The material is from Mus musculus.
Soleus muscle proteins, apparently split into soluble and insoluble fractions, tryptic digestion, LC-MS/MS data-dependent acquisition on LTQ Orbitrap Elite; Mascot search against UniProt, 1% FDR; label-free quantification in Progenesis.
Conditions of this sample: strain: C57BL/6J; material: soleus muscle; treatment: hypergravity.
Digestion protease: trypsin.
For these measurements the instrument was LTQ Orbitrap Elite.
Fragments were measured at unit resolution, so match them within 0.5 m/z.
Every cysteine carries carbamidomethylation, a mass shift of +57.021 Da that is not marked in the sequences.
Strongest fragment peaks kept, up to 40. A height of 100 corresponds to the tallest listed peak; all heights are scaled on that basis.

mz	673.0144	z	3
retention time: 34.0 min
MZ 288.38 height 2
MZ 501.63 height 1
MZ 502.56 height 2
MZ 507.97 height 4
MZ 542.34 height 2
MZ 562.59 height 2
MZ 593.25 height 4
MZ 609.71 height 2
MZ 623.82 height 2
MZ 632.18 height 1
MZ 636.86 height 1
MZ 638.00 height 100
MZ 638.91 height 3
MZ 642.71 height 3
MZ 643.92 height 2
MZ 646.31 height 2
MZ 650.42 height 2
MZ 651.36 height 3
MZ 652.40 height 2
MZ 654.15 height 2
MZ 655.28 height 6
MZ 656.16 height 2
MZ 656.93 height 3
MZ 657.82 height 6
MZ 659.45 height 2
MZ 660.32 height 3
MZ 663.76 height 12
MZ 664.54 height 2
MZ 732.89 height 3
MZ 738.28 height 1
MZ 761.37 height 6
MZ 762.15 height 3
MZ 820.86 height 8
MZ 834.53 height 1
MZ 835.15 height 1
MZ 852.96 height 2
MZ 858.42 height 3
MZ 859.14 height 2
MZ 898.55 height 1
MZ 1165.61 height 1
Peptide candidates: unidentified